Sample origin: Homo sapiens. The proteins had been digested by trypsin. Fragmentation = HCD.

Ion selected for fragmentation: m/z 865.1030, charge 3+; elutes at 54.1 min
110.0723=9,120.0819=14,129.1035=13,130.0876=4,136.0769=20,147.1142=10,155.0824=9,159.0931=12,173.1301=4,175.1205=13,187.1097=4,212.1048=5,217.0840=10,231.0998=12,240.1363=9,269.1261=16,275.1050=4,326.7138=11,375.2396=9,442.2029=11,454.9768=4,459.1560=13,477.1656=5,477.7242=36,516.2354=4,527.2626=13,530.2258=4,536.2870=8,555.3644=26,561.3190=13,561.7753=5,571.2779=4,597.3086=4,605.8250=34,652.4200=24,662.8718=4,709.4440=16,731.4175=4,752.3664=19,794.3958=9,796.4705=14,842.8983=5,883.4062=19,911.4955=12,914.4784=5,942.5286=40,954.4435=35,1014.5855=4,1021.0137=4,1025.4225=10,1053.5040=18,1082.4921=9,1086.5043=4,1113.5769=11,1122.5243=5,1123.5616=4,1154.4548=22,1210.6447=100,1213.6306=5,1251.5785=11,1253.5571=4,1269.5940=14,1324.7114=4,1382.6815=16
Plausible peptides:
#1 HGLEVSEMAVSELPGNPNAVWTVR at M+1: 0.90
Modified residues: none | Elemental formula: C113H178N32O36S | Calculated mass: 2591.2802 Da | Bonds covered: 13 of 23 | Species: Homo sapiens | Neutral mass: 2592.287 Da (M+1 peak)
Fragment assignments:
imm(H)	110.0723
internal PG	155.0824
imm(W)	159.0931
y1	175.1205
internal VS	187.1097
internal NP	212.1048
internal SE	217.0840
internal PGN	269.1261
y3	375.2396
b8++	442.2029
b9++	477.7242
b10++	527.2626
b5	536.2870
y4	561.3190
b11-H2O++	561.7753
y11-NH3++	597.3086
y11++	605.8250
y6	731.4175
b7	752.3664
b8	883.4062
y8	942.5286
b9	954.4435
b10	1053.5040
y10	1113.5769
b11-H2O	1122.5243
y11	1210.6447
b12-H2O	1251.5785
b12	1269.5940
b13	1382.6815